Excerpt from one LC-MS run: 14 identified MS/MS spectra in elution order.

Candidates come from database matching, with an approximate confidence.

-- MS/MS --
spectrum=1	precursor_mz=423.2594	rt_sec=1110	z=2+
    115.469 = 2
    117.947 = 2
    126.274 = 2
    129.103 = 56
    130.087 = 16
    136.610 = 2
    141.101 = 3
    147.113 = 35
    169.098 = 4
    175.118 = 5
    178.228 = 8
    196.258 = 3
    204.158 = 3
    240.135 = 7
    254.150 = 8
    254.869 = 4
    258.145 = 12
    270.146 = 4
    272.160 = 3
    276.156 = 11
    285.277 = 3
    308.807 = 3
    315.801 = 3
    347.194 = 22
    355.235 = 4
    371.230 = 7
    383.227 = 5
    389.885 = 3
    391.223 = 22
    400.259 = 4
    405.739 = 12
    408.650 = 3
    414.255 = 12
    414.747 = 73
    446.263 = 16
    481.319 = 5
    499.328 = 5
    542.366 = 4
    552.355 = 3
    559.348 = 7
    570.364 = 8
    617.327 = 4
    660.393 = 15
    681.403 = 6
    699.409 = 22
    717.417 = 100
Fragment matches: 147.113 y1, 276.156 y2, 347.194 y3, 446.263 y4, 559.348 y5, 660.393 y6, 717.417 y7, 400.259 b4, 499.328 b5, 570.364 b6, 699.409 b7, 129.103 y1-H2O, 130.087 y1-NH3, 258.145 y2-H2O, 169.098 b2-NH3, 270.146 b3-NH3, 383.227 b4-NH3, 481.319 b5-H2O, 552.355 b6-H2O, 681.403 b7-H2O, 542.366 a6, 414.255 parent-H2O(2+), 414.747 parent-NH3(2+), 254.150 internal GTI-H2O, 272.160 internal GTI, 371.230 internal GTIV
Proposed peptides:
  KGTIVAEK: firm, 99%
Precursor error: +2.9 ppm

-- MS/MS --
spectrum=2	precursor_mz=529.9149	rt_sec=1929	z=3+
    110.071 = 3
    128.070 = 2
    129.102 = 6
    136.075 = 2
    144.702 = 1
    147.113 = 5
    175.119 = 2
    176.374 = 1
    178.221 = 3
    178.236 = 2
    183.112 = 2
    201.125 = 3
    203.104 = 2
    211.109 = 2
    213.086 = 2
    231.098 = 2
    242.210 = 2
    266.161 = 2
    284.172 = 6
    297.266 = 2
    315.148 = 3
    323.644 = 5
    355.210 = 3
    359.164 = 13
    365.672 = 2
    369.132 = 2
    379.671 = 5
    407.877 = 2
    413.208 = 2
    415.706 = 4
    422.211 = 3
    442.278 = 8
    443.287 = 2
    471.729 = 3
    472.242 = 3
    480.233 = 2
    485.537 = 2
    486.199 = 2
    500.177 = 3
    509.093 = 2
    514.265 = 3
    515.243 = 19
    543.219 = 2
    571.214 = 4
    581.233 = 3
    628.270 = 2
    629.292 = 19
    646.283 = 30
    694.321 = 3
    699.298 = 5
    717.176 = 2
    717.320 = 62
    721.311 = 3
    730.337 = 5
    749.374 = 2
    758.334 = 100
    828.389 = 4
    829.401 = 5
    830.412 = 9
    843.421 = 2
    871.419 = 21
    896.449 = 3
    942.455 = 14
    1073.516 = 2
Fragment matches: 147.113 y1, 284.172 y2, 355.210 y3, 515.243 y4, 646.283 y5, 323.644 y5(2+), 717.320 y6, 359.164 y6(2+), 830.412 y7, 415.706 y7(2+), 480.233 y8(2+), 514.265 b4, 629.292 b5, 315.148 b5(2+), 758.334 b6, 379.671 b6(2+), 871.419 b7, 942.455 b8, 471.729 b8(2+), 721.311 b12(2+), 129.102 y1-H2O, 266.161 y2-H2O, 730.337 a6, 843.421 a7, 369.132 internal C[Carbamidomethyl]AH, 500.177 internal MC[Carbamidomethyl]AH, 110.071 immonium H
Proposed peptides:
  VREEDEIAMC[Carbamidomethyl]AHK: firm, 99%
Precursor error: +3.0 ppm

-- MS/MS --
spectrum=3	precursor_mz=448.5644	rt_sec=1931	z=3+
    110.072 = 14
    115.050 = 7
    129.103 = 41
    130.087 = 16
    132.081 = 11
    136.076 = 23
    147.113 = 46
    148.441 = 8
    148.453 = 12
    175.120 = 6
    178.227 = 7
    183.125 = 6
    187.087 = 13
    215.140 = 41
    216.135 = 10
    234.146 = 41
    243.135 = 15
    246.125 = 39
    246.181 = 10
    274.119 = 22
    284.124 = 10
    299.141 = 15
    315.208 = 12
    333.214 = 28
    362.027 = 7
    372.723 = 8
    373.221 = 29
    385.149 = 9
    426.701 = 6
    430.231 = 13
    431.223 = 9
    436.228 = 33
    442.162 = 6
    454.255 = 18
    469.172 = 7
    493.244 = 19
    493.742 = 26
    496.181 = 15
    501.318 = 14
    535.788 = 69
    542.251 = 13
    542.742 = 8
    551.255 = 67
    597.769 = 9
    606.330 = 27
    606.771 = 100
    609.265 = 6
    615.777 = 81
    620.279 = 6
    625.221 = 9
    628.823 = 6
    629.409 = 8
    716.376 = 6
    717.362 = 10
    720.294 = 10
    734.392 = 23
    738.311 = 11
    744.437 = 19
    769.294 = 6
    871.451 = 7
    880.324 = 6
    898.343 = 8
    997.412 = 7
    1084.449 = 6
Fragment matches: 175.120 y1, 373.221 y3, 501.318 y4, 629.409 y5, 315.208 y5(2+), 744.437 y6, 372.723 y6(2+), 454.255 y7(2+), 535.788 y8(2+), 628.823 y9(2+), 274.119 b2, 246.125 a2, 442.162 internal YYD, 136.076 immonium Y
Proposed peptides:
  SWYYDKKPTR: firm, 99%
Precursor error: +3.3 ppm
Likely interfering peptide: LEDDHQLC[Carbamidomethyl]VSK [z=3] - 147.113 y1, 234.146 y2, 243.135 b2, 333.214 y3, 493.244 y4, 606.330 y5, 734.392 y6, 738.311 b6, 871.451 y7

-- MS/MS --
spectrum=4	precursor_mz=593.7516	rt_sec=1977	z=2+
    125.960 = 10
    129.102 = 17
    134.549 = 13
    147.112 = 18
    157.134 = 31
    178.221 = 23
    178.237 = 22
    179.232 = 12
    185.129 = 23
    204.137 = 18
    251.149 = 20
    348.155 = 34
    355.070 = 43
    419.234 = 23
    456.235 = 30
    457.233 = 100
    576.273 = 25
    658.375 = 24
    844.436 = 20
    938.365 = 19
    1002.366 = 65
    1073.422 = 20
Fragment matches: 147.112 y1, 204.137 y2, 1002.366 y8, 185.129 b2, 129.102 y1-H2O, 157.134 a2
Proposed peptides:
  ALDEM[Oxidation]DYEGK: good, 90%
Precursor error: +2.3 ppm

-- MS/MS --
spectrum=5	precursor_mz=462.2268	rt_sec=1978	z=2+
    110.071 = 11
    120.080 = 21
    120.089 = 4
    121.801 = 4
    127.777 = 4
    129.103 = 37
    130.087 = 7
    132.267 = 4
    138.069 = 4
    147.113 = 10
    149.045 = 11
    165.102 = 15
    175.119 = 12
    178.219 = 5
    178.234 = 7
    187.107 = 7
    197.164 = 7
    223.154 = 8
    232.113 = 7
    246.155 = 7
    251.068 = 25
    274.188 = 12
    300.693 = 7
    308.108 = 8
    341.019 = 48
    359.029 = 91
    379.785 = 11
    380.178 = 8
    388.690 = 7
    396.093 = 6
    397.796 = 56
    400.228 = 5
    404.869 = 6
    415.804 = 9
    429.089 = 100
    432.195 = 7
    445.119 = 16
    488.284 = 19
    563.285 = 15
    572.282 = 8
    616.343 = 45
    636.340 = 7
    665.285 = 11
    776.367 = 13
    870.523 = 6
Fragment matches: 175.119 y1, 246.155 y2, 488.284 y4, 616.343 y5, 776.367 y6, 388.690 y6(2+), 308.108 b2, 380.178 y6-NH3(2+), 120.080 immonium F
Proposed peptides:
  FC[Carbamidomethyl]QELAR: firm, 98%
Precursor error: +6.4 ppm

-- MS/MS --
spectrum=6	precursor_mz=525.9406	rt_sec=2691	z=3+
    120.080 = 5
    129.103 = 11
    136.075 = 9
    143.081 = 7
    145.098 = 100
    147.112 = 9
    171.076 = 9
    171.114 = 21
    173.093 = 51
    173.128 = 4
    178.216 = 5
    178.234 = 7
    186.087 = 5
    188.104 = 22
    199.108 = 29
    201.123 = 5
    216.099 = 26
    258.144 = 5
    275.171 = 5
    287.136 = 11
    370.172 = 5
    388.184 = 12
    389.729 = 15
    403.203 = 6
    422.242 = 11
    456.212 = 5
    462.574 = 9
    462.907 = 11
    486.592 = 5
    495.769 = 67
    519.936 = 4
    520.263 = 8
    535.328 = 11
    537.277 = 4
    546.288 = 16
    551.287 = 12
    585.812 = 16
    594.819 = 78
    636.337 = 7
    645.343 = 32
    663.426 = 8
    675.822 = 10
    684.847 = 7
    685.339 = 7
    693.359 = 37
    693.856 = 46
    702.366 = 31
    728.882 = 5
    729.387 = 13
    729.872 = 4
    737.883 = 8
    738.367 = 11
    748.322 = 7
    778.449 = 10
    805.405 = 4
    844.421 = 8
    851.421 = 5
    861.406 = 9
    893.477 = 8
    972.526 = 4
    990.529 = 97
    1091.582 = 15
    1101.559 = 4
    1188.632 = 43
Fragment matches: 147.112 y1, 275.171 y2, 422.242 y3, 535.328 y4, 663.426 y5, 778.449 y6, 389.729 y6(2+), 893.477 y7, 990.529 y8, 495.769 y8(2+), 1091.582 y9, 546.288 y9(2+), 1188.632 y10, 594.819 y10(2+), 645.343 y11(2+), 702.366 y12(2+), 737.883 y13(2+), 173.093 b2, 287.136 b3, 388.184 b4, 129.103 y1-H2O, 258.144 y2-NH3, 972.526 y8-H2O, 585.812 y10-H2O(2+), 636.337 y11-H2O(2+), 693.359 y12-H2O(2+), 693.856 y12-NH3(2+), 728.882 y13-H2O(2+), 370.172 b4-H2O, 145.098 a2, 519.936 parent-H2O(3+), 520.263 parent-NH3(3+), 171.114 internal TP-CO, 186.087 internal AN, 188.104 internal NT-CO, 199.108 internal TP, 216.099 internal NT, 456.212 internal PDDK, 120.080 immonium F
Proposed peptides:
  TANTPTPDDKLFQK: firm, 99%
Precursor error: +3.8 ppm

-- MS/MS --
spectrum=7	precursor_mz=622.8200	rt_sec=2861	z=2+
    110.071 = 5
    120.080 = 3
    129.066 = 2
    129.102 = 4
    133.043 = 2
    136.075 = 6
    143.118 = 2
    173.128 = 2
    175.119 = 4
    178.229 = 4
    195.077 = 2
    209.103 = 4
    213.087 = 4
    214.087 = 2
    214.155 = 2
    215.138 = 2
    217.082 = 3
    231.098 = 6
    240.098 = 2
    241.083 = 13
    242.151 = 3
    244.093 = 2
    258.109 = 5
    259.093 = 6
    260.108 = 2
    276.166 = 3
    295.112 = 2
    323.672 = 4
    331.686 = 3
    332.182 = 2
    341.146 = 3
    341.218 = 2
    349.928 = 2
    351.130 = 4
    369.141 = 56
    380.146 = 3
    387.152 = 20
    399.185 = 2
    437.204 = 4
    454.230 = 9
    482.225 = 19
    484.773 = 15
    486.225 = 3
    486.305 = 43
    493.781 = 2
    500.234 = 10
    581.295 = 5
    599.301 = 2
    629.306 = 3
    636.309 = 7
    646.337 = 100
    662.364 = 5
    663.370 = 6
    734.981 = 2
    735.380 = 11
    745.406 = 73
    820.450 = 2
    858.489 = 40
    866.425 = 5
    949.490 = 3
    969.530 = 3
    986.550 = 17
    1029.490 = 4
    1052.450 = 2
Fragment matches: 175.119 y1, 276.166 y2, 486.305 y4, 646.337 y5, 323.672 y5(2+), 745.406 y6, 858.489 y7, 986.550 y8, 493.781 y8(2+), 259.093 b2, 387.152 b3, 500.234 b4, 599.301 b5, 629.306 y5-NH3, 969.530 y8-NH3, 484.773 y8-H2O(2+), 241.083 b2-H2O, 369.141 b3-H2O, 482.225 b4-H2O, 581.295 b5-H2O, 231.098 a2, 214.155 internal QL-CO, 215.138 internal IT, 240.098 internal EQ-H2O, 242.151 internal QL, 258.109 internal EQ, 260.108 internal VC[Carbamidomethyl], 341.218 internal QLV, 133.043 immonium C(cam)
Proposed peptides:
  EEQLVC[Carbamidomethyl]PITR: firm, 99%
Precursor error: +1.9 ppm
Likely interfering peptide: TDYMVGSYGPR [z=2] - 217.082 b2, 380.146 b3, 636.309 y6, 735.380 y7, 866.425 y8, 1029.490 y9

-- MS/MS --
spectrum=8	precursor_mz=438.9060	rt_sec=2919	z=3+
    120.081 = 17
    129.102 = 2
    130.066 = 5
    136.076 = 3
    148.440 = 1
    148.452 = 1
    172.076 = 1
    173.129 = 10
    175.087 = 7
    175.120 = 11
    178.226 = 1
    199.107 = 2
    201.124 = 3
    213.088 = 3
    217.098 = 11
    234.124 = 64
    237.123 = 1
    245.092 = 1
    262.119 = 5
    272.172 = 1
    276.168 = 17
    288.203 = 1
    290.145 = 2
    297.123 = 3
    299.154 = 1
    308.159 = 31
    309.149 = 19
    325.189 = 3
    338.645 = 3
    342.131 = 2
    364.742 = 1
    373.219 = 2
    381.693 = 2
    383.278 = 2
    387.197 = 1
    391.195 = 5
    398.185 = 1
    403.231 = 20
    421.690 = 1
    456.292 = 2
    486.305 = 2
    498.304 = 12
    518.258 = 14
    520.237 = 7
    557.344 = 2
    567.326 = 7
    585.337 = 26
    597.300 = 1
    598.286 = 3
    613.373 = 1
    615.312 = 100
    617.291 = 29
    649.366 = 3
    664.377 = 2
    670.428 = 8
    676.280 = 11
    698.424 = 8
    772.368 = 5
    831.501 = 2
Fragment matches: 175.120 y1, 276.168 y2, 391.195 y3, 520.237 y4, 617.291 y5, 309.149 y5(2+), 383.278 b3, 498.304 b4, 585.337 b5, 698.424 b6, 567.326 b5-H2O, 557.344 a5, 670.428 a6, 342.131 internal PED
Proposed peptides:
  RLLDSLPEDTR: firm, 99%
Precursor error: +1.7 ppm

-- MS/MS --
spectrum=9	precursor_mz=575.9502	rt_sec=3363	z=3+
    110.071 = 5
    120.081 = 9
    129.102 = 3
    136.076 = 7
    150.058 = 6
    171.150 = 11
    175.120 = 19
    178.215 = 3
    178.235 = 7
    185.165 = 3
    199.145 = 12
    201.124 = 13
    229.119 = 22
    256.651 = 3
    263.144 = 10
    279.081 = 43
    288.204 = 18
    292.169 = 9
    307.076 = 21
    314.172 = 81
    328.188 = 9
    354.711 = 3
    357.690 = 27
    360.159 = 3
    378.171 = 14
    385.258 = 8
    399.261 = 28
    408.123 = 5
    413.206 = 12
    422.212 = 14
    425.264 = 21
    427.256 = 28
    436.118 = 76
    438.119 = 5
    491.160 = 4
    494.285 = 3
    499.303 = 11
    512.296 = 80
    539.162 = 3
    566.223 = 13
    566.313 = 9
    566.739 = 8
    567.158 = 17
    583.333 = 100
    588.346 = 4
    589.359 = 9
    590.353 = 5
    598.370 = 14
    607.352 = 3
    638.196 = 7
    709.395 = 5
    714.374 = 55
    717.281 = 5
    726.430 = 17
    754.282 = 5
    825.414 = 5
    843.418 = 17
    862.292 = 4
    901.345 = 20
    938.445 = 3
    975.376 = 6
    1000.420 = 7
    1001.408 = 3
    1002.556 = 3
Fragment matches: 175.120 y1, 288.204 y2, 385.258 y3, 499.303 y4, 598.370 y5, 726.430 y6, 754.282 b7, 901.345 b8, 1000.420 b9, 709.395 y6-NH3, 110.071 immonium H, 120.081 immonium F
Proposed peptides:
  GQNHSDDFVQVNPLR: good, 90%
Precursor error: +3.3 ppm

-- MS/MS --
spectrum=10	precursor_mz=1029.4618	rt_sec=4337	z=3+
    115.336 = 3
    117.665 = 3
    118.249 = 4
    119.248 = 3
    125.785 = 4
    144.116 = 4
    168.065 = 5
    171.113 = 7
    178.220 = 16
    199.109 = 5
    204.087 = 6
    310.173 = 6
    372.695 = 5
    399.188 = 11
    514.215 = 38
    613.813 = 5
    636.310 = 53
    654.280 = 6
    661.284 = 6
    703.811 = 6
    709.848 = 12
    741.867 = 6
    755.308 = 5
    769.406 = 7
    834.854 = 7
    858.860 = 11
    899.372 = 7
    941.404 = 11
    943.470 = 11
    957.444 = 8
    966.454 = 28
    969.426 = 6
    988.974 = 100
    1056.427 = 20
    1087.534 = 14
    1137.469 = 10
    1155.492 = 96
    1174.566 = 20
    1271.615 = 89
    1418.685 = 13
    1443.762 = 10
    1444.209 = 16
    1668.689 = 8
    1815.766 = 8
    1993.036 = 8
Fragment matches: 310.173 y2, 769.406 y7, 943.470 y9, 1087.534 y11, 1174.566 y12, 1271.615 y13, 636.310 y13(2+), 1418.685 y14, 709.848 y14(2+), 966.454 y19(2+), 755.308 b6, 941.404 b7, 1056.427 b8, 1155.492 b9, 1668.689 b14, 834.854 b14(2+), 1815.766 b15, 957.444 y19-H2O(2+), 1137.469 b9-H2O, 703.811 b12-H2O(2+), 899.372 b15-H2O(2+), 171.113 internal PT-CO, 199.109 internal PT, 399.188 internal PTAE, 514.215 internal PTAED, 661.284 internal PTAEDF
Proposed peptides:
  WDHSQTWDVPTAEDFPSGSSSSSATIYK: good, 90%
Precursor error: +1.9 ppm

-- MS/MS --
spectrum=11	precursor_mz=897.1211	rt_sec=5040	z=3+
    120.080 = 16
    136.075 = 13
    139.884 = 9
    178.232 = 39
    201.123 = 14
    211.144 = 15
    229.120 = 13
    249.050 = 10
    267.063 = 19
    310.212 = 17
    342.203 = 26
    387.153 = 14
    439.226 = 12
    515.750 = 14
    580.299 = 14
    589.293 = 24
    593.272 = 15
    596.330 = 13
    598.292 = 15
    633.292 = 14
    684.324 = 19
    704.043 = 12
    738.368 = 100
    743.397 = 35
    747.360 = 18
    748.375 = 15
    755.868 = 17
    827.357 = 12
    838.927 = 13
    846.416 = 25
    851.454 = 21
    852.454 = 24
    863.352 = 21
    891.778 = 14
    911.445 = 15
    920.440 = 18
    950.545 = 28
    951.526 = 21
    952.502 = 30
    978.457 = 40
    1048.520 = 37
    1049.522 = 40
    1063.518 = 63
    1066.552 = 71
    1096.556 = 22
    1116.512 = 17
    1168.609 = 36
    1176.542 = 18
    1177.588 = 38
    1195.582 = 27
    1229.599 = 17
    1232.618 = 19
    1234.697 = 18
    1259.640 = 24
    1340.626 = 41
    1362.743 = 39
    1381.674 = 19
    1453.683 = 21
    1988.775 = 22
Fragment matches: 439.226 y3, 738.368 y6, 851.454 y7, 952.502 y8, 1066.552 y9, 1381.674 y12, 846.416 b7, 1048.520 b9, 1195.582 b10, 598.292 b10(2+), 755.868 b13(2+), 1049.522 y9-NH3, 515.750 b9-H2O(2+), 1177.588 b10-H2O, 589.293 b10-H2O(2+), 747.360 b13-NH3(2+), 911.445 b16-NH3(2+), 120.080 immonium F, 136.075 immonium Y
Proposed peptides:
  SRDVM[Oxidation]LQTTFLDSINTLPTTYEK: good, 90%
Precursor error: +3.6 ppm

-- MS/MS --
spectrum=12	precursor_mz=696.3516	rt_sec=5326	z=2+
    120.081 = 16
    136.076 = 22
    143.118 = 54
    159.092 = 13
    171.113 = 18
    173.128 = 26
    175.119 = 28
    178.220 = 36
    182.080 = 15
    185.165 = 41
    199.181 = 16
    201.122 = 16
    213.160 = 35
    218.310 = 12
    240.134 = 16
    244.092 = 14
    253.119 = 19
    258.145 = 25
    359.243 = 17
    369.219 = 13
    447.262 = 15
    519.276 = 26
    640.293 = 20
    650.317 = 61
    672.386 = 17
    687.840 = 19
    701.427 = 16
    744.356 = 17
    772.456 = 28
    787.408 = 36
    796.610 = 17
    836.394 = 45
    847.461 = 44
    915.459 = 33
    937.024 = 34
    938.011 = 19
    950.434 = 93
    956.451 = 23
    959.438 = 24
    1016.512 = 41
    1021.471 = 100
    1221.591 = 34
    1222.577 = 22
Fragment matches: 175.119 y1, 359.243 y3, 519.276 y4, 650.317 y5, 836.394 y6, 950.434 y7, 1021.471 y8, 1221.591 y10, 171.113 b2, 258.145 b3, 240.134 b3-H2O, 143.118 a2, 687.840 parent-NH3(2+), 173.128 internal IS-CO, 201.122 internal IS, 159.092 immonium W
Proposed peptides:
  GISLANWMC[Carbamidomethyl]LAR: firm, 99%
Precursor error: +2.6 ppm

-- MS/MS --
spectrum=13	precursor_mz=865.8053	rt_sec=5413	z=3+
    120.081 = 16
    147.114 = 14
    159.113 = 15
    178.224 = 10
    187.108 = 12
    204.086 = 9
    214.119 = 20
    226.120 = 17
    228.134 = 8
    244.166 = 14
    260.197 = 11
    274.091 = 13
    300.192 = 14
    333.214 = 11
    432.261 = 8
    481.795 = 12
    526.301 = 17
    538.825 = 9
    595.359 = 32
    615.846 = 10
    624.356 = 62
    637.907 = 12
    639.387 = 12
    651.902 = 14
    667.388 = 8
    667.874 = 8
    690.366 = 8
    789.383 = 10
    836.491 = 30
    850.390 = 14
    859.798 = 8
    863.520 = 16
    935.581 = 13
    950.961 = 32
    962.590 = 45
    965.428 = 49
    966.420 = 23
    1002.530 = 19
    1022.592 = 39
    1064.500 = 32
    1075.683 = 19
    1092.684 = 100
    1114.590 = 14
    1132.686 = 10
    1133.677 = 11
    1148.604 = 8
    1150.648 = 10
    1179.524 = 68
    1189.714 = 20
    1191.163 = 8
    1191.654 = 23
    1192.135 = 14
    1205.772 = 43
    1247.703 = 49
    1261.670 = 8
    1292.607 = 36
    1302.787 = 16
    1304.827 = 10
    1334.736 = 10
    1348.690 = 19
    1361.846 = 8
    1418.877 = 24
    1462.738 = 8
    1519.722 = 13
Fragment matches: 147.114 y1, 333.214 y3, 836.491 y7, 1022.592 y9, 1150.648 y10, 1247.703 y11, 624.356 y11(2+), 1334.736 y12, 667.874 y12(2+), 1148.604 y20(2+), 187.108 b2, 300.192 b3, 1114.590 b10, 1348.690 b12, 615.846 y11-NH3(2+), 159.113 a2, 859.798 parent-H2O(3+), 120.081 immonium F
Proposed peptides:
  SVLLM[Oxidation]KPEAEFSPQSVYNLLSVK: good, 90%
Precursor error: +10.6 ppm
Likely interfering peptide: VNPSRLPVVIGGLLDVDC[Carbamidomethyl]SEDVIK [z=3] - 214.119 b2, 260.197 y2, 667.388 b6, 690.366 y6, 863.520 b8, 965.428 y8, 1064.500 y9, 1132.686 b11, 1179.524 y10, 1189.714 b12, 1292.607 y11, 1302.787 b13

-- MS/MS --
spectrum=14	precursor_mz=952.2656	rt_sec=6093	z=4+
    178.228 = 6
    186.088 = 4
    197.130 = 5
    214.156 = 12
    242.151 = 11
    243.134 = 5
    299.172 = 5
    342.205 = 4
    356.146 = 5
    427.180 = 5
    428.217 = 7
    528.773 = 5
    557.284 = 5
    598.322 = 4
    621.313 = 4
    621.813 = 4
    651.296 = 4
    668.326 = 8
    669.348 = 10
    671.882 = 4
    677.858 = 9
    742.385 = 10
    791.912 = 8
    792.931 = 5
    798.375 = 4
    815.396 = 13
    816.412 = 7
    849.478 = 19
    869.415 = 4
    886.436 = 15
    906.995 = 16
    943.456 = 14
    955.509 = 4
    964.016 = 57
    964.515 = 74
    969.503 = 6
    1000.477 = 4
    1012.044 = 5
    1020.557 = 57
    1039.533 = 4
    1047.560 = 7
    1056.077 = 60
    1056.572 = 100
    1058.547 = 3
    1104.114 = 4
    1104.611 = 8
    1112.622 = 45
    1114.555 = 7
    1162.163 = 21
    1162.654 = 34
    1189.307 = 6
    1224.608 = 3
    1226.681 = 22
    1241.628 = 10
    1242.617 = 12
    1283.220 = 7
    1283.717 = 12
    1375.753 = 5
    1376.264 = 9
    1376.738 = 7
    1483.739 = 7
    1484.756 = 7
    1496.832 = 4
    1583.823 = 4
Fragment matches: 671.882 y12(2+), 849.478 y15(2+), 906.995 y16(2+), 964.016 y17(2+), 1020.557 y18(2+), 1056.077 y19(2+), 1112.622 y20(2+), 1162.163 y21(2+), 1226.681 y22(2+), 1283.220 y23(2+), 1375.753 y25(2+), 242.151 b2, 668.326 b6, 815.396 b7, 886.436 b8, 943.456 b9, 1241.628 b12, 1483.739 b14, 955.509 y17-NH3(2+), 1012.044 y18-NH3(2+), 1047.560 y19-NH3(2+), 1104.114 y20-NH3(2+), 651.296 b6-NH3, 798.375 b7-NH3, 869.415 b8-NH3, 1224.608 b12-NH3, 214.156 a2, 186.088 internal GQ, 243.134 internal LE, 299.172 internal LGQ, 342.205 internal LEV, 356.146 internal PEE, 428.217 internal GQLE, 964.515 y17(2+) M+1, 1056.572 y19(2+) M+1, 1104.611 y20-NH3(2+) M+1, 1162.654 y21(2+) M+1, 1283.717 y23(2+) M+1, 1376.264 y25(2+) M+1
Proposed peptides:
  QLPEEAFAGLGQLEVLALNDNQLQELRPGGFLGLR: good, 90%
Precursor error: +4.5 ppm

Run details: The digestion used trypsin. Run on Orbitrap Fusion Lumos, fragmented with HCD.